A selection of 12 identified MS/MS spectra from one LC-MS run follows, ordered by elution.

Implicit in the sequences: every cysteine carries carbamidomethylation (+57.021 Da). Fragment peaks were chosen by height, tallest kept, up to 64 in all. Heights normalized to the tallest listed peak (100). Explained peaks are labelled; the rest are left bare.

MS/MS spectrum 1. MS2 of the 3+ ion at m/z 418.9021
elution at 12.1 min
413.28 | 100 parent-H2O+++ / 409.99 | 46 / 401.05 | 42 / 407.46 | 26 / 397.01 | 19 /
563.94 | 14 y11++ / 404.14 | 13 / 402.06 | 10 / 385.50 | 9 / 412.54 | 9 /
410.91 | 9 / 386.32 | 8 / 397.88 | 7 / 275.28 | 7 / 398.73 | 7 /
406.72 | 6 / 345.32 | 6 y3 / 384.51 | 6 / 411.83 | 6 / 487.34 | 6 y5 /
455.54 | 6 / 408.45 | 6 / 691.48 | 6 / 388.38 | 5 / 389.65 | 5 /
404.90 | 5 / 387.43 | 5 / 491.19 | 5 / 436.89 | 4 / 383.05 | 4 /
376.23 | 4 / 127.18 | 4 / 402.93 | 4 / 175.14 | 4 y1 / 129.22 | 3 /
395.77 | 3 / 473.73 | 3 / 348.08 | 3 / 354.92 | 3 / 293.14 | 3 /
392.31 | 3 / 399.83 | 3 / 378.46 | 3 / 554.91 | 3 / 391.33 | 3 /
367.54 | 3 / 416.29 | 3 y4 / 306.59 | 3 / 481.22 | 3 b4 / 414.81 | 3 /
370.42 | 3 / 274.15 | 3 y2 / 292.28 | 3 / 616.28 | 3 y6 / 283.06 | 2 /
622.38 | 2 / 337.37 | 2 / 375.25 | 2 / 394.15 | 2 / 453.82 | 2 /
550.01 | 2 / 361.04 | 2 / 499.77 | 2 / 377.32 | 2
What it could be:
1. KKSHTGEAAAVR [firm, 99%]

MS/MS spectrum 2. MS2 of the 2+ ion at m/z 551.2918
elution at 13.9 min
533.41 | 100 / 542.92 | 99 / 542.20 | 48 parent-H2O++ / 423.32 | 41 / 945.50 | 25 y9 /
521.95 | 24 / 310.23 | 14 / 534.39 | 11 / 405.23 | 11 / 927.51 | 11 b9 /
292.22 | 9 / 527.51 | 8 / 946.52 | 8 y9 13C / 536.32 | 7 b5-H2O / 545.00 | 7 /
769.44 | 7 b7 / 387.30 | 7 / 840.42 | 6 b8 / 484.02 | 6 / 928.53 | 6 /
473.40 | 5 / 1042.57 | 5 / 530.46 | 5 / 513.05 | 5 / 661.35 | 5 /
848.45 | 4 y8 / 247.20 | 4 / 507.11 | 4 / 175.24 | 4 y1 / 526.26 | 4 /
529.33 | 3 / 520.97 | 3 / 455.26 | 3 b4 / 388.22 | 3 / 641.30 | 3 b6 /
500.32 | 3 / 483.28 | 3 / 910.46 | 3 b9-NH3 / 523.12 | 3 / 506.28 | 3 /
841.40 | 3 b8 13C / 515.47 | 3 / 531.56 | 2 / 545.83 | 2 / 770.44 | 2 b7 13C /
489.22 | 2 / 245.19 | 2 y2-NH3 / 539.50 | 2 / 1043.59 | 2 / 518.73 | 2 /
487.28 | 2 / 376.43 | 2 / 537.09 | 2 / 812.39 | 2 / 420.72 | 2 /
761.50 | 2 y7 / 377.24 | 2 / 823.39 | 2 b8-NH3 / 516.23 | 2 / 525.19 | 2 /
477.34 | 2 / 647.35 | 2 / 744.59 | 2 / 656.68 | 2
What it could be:
1. RPSNVSQASR [firm, 99%]

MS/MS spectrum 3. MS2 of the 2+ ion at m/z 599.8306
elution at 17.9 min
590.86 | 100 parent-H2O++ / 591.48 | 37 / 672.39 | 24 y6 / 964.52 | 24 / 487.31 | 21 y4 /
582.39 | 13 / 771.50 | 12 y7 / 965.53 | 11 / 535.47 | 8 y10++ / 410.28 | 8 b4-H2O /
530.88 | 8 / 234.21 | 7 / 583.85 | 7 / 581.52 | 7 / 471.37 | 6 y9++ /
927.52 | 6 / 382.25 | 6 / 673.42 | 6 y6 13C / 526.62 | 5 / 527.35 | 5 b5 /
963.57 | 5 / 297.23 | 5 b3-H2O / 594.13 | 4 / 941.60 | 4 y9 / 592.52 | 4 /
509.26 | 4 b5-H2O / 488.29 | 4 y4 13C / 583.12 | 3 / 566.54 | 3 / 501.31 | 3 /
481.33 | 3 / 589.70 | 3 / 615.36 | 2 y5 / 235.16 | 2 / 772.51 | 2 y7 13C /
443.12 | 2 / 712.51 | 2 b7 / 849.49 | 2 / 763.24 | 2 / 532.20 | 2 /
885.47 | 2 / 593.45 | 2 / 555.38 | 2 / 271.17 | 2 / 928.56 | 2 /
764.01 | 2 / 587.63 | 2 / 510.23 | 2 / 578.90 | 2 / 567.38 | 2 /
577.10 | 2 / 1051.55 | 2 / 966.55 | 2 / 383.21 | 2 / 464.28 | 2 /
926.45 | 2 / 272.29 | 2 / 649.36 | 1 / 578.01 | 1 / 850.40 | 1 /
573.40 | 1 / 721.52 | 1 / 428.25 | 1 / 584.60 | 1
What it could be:
1. EQGLVGKPSQR [firm, 99%]

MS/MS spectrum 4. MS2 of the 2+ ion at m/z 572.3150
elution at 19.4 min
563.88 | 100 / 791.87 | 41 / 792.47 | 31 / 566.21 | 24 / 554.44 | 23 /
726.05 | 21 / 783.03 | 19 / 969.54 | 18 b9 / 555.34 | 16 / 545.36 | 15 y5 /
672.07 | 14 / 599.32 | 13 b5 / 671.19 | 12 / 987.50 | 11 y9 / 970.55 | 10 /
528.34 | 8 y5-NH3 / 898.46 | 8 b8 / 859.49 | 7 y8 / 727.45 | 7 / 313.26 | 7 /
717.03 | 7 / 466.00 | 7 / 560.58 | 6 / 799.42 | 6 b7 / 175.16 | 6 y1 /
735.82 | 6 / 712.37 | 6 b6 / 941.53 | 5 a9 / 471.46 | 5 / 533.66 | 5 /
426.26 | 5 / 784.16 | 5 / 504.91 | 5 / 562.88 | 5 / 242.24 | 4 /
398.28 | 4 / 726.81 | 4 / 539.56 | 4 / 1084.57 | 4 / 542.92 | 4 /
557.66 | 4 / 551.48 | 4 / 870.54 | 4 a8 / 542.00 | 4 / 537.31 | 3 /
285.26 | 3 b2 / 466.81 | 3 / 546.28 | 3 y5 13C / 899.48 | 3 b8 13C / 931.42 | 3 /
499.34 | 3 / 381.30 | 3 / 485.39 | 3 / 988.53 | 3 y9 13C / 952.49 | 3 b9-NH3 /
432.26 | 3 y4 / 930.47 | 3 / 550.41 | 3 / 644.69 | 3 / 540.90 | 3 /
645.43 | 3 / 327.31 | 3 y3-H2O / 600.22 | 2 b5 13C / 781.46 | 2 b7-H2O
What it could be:
1. RQGQELSVAR [firm, 99%]

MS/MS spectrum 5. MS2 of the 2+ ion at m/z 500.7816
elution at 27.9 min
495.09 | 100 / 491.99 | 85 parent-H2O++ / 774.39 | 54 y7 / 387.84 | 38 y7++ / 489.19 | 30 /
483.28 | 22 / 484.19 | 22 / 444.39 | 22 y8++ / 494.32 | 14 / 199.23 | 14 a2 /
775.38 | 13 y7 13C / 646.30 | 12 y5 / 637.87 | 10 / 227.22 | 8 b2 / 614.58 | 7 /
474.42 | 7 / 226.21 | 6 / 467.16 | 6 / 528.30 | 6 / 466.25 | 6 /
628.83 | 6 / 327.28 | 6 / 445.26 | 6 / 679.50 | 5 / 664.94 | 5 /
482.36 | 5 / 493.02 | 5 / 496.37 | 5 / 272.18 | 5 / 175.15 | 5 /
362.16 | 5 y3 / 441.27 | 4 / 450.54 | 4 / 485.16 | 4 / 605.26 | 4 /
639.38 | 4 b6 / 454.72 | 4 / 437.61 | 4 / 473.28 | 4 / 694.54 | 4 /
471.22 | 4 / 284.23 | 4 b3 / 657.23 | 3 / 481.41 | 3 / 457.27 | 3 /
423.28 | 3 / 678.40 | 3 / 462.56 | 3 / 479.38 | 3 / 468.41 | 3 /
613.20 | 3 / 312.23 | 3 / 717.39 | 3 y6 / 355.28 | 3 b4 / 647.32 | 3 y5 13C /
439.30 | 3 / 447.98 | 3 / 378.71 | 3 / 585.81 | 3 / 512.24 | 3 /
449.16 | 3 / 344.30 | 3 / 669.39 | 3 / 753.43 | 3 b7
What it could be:
1. LLGAFHNTK [firm, 99%]

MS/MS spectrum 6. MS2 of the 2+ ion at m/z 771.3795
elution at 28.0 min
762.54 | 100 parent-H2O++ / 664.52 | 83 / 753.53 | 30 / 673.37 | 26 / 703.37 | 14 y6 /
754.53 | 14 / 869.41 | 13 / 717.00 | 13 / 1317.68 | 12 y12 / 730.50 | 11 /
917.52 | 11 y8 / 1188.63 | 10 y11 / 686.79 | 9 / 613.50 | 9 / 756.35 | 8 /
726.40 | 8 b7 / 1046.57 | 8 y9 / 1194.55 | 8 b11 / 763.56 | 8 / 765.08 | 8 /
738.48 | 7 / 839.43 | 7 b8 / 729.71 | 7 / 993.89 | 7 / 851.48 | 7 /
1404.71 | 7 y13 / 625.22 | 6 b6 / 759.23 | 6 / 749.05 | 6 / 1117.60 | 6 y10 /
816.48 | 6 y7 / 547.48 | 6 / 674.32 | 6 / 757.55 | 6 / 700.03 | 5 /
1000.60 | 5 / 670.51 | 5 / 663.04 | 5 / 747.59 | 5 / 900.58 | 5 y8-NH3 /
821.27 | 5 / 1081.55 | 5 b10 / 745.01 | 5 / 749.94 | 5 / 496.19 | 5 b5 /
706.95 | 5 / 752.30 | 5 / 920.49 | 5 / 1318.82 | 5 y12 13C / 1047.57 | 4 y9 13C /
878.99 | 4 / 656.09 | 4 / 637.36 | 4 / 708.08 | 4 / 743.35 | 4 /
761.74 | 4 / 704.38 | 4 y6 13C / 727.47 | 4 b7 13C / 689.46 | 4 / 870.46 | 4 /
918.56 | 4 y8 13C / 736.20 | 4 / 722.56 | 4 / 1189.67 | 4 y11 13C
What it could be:
1. HSEAAETLNQLNSK [firm, 99%]

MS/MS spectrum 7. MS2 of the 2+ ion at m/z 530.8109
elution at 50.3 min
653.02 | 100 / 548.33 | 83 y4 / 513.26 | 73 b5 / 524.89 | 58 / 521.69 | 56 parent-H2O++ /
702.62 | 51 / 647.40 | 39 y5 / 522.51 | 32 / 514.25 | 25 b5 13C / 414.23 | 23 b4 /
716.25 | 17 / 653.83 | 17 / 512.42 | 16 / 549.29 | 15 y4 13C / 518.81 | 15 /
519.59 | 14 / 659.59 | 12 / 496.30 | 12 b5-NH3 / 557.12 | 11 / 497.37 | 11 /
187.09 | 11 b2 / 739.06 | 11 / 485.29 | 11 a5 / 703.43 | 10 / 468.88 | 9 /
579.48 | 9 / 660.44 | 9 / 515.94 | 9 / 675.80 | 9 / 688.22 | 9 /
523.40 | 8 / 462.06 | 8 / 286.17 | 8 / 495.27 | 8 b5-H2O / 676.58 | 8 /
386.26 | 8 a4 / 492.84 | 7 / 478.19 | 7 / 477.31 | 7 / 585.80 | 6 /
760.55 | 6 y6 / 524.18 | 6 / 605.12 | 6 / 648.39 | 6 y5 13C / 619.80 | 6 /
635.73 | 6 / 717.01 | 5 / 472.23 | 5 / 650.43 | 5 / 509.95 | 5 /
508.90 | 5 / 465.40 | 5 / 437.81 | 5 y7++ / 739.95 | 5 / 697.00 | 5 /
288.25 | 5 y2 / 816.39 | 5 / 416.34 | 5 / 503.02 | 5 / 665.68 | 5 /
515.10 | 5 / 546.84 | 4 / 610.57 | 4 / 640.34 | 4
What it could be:
1. VSNLVPYLR [firm, 99%]

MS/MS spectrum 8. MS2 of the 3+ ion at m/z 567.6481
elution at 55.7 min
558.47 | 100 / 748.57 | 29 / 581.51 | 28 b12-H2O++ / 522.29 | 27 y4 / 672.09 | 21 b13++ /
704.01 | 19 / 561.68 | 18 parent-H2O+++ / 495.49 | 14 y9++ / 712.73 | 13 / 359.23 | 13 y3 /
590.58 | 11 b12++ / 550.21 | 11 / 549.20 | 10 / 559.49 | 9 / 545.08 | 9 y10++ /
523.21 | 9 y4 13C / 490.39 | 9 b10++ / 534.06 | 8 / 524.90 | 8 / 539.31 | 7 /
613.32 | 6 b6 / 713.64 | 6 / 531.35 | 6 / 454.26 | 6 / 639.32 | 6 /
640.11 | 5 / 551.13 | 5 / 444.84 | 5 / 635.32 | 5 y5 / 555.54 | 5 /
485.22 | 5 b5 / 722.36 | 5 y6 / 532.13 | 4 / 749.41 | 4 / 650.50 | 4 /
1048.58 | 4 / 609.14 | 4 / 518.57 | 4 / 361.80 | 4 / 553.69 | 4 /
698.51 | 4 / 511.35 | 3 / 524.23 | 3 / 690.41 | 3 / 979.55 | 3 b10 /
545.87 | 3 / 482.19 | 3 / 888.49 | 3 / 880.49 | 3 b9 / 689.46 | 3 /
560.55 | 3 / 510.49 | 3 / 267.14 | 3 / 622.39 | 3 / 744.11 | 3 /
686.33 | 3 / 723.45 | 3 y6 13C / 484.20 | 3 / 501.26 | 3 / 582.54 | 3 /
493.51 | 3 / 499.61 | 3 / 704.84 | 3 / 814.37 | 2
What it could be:
1. VSQGLQVPAVSLYPSR [firm, 99%]

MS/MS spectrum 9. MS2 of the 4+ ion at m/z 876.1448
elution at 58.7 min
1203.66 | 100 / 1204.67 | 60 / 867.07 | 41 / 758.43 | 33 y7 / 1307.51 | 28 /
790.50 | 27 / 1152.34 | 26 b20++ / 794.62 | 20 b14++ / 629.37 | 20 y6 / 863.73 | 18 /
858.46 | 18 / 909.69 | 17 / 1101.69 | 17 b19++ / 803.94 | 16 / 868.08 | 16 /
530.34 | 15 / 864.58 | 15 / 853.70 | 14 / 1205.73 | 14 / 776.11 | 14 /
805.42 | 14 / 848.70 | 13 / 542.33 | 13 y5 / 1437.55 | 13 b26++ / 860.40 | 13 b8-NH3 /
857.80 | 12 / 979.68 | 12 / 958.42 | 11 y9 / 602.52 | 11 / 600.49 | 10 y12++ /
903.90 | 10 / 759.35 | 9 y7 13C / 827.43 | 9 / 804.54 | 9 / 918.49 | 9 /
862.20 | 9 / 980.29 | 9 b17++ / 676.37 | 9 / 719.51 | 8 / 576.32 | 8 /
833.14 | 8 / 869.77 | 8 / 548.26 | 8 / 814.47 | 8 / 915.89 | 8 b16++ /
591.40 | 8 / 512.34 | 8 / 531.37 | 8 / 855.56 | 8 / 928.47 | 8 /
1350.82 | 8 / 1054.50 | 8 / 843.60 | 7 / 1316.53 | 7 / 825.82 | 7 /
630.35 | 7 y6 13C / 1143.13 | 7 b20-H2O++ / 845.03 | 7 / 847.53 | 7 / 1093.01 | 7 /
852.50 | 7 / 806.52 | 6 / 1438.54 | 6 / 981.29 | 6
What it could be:
1. SFADENNVFHDPVDGWQNETPSGSLESPAQAR [good, 90%]

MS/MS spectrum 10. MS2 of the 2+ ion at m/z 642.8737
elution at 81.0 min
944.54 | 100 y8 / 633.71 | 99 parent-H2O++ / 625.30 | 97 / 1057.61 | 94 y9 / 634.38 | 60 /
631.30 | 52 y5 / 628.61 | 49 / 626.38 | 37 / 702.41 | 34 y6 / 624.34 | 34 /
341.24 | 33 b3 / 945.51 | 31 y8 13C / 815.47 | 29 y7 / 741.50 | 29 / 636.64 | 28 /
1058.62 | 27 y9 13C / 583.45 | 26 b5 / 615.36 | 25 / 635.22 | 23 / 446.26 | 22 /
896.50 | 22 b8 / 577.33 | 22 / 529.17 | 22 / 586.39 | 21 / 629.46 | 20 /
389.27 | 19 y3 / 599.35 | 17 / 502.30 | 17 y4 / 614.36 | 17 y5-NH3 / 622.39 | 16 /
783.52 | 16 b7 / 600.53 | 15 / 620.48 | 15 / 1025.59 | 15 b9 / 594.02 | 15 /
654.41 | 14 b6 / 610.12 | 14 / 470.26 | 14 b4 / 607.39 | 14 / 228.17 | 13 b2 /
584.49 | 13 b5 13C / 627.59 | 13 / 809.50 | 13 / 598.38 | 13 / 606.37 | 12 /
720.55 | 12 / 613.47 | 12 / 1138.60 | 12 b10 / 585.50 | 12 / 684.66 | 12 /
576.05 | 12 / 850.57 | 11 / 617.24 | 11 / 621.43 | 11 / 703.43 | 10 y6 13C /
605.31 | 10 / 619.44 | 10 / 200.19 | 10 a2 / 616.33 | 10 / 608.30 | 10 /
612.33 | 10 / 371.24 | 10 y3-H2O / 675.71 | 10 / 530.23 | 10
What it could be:
1. NLIELAELELK [firm, 99%]

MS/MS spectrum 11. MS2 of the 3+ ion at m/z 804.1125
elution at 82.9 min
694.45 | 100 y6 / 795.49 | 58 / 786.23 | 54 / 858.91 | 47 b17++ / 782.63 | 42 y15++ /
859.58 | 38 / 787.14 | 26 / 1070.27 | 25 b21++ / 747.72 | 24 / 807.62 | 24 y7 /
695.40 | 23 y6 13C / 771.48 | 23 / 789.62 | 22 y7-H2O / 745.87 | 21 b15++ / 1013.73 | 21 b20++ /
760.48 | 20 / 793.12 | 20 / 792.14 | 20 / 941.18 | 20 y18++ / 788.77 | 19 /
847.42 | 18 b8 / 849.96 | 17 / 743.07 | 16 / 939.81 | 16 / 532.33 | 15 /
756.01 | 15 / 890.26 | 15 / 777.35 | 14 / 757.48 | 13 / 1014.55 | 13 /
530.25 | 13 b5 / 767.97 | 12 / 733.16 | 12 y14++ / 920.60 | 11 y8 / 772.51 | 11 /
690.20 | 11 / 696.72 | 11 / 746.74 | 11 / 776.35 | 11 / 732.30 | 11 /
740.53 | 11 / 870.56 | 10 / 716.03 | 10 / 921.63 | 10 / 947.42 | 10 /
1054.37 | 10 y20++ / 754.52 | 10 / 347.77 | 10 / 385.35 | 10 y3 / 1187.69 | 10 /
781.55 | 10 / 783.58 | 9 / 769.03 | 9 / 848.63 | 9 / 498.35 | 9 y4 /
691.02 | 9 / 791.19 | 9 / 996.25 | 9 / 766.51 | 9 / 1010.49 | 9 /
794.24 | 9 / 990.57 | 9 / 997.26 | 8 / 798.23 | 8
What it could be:
1. SESPEPGYVVTSSGLLLPVLLPR [good, 90%]

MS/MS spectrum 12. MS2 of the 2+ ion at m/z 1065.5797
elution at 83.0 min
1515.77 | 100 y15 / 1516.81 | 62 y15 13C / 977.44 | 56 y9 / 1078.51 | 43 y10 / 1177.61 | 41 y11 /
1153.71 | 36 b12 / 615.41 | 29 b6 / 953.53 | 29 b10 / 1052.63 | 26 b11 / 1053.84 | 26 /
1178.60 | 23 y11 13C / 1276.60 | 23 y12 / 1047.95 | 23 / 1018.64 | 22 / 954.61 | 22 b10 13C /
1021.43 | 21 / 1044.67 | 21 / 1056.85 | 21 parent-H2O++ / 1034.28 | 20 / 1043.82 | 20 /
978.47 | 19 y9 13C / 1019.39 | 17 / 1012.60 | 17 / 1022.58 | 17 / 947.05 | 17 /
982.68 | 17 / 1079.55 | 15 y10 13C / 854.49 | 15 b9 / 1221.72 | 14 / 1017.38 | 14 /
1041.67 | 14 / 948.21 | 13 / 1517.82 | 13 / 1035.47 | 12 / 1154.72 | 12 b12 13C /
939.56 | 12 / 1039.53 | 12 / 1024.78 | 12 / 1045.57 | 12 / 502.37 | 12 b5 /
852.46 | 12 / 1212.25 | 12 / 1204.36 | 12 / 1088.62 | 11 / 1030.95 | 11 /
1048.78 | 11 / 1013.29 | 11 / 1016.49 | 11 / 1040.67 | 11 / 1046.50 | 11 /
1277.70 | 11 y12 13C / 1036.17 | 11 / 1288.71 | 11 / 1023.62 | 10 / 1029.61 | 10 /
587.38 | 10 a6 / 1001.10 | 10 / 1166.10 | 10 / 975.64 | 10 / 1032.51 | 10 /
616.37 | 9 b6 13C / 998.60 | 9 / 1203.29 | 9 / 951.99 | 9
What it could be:
1. GFLLALPAAVVTPEAAAEAYR [good, 90%]

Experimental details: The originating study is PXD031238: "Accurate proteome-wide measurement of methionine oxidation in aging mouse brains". Organism(s): Mus musculus. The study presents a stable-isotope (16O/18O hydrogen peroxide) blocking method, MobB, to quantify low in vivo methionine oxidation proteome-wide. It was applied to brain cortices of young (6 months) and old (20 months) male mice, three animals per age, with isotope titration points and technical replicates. Digested with trypsin. The measurements used Orbitrap Fusion Lumos as the mass spectrometer and CID for fragmentation. The fragment scans are low resolution (about ±0.5 m/z).